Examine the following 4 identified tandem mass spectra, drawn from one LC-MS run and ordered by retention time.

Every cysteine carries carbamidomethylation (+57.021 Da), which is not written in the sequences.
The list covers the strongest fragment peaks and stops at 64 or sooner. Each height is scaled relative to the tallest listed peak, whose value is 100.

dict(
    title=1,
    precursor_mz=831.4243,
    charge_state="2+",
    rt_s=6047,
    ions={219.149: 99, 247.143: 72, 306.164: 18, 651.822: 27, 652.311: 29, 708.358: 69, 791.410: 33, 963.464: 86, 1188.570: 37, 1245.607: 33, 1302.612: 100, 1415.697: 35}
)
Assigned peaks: b13+ 1302.612; a2+ 219.149; y9+ 963.464; b2+ 247.143; y14++ 708.358; y11+ 1188.570; y14+ 1415.697; y7+ 791.410; y12+ 1245.607; y13++ 651.822
What it could be:
  FVIGGPQGDCGLTGRK, probability 90%
Cleavages seen: 7 of 15 | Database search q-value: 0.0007 | Order not fixed by the main ion series: F1-V2, P6-Q7, G8-D9, C10-T13, G14-K16

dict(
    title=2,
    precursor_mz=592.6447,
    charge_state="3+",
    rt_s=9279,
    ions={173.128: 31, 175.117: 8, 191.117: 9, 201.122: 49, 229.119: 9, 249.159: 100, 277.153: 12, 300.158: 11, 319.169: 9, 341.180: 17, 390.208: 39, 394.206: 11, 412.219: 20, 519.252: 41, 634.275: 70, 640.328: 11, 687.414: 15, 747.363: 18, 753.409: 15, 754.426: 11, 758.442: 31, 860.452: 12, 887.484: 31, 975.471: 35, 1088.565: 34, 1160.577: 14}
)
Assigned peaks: a2+ 249.159; y6+ 634.275; int ID-CO 201.122; y5+ 519.252; y4+ 390.208; y9+ 975.471; y10+ 1088.565; int PDKA 412.219; y7+ 747.363; int PDK 341.180; b2+ 277.153; y8+ 860.452; int PDKAID 640.328; b5-H2O++ 300.158; int ID 229.119; y3+ 319.169; y1+ 175.117
What it could be:
  YLPDKAIDLIDEAGSR, probability 99%
Cleavages seen: 10 of 15 | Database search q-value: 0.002 | Order not fixed by the main ion series: Y1-L2, P3-A6, G14-S15

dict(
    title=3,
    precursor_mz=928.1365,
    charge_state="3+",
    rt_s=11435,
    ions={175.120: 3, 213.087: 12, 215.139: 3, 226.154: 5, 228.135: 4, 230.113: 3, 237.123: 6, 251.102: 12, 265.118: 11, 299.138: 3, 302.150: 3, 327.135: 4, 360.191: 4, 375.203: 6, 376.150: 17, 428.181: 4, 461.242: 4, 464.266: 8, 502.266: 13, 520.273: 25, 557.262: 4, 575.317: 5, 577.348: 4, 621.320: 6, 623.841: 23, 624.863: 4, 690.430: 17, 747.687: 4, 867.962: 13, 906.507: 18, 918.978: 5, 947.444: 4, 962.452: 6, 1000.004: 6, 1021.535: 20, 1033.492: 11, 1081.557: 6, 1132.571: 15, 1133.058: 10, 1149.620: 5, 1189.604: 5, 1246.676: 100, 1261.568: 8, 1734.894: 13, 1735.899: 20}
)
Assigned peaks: y11+ 1246.676; b4+ 520.273; y11++ 623.841; y9+ 1021.535; y15+ 13C 1735.899; y8+ 906.507; y6+ 690.430; int PDY 376.150; y15+ 1734.894; y15++ 867.962; b4-H2O+ 502.266; a2+ 251.102; int PD 213.087; int TY 265.118; y4+ 464.266; int TY-CO 237.123; y18++ 1081.557; y17++ 1000.004; b5+ 621.320; int PK 226.154; y10+ 1149.620; y10++ 575.317; b7+ 947.444; int YY 327.135; int TYY 428.181; y5+ 577.348; int LT 215.139; y1+ 175.120; int YY-CO 299.138
What it could be:
  DYKLTYYTPDYIPKDTDLLAAFR, probability 99%
Cleavages seen: 13 of 22 | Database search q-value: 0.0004 | Order not fixed by the main ion series: D1-L4, P9-I12, T16-D17, A20-F22

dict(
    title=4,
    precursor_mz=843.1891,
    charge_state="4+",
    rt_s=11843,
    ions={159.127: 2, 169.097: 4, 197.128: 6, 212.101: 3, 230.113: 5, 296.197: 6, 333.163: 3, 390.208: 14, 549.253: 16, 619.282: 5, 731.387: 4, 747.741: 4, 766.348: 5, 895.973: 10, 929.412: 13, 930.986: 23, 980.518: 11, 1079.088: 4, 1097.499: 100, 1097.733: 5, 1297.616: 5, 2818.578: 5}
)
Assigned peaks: y9+ 1097.499; b17++ 930.986; y9++ 549.253; y3+ 390.208; y7+ 929.412; b18++ 980.518; int VP 197.128; y5+ 619.282; y6+ 766.348; int TQ 230.113; y11+ 1297.616; b13++ 731.387; int PA 169.097; int TQ-H2O 212.101
What it could be:
  KLIDDASKYLGEQVTQAVITVPAYFNDSQR, probability 90%
Cleavages seen: 9 of 29 | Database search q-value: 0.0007 | Order not fixed by the main ion series: K1-Q13, V14-A17, T20-V21, P22-A23, N26-D27, S28-R30

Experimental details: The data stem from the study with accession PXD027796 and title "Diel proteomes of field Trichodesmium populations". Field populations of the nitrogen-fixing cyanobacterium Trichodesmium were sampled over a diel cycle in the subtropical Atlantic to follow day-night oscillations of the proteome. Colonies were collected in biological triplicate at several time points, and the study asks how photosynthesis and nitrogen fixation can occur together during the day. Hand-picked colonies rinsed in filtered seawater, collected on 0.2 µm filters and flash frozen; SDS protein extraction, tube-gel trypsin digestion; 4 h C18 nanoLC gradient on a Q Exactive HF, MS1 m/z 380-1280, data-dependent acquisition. Proteolysis: trypsin. Acquired on Q Exactive HF.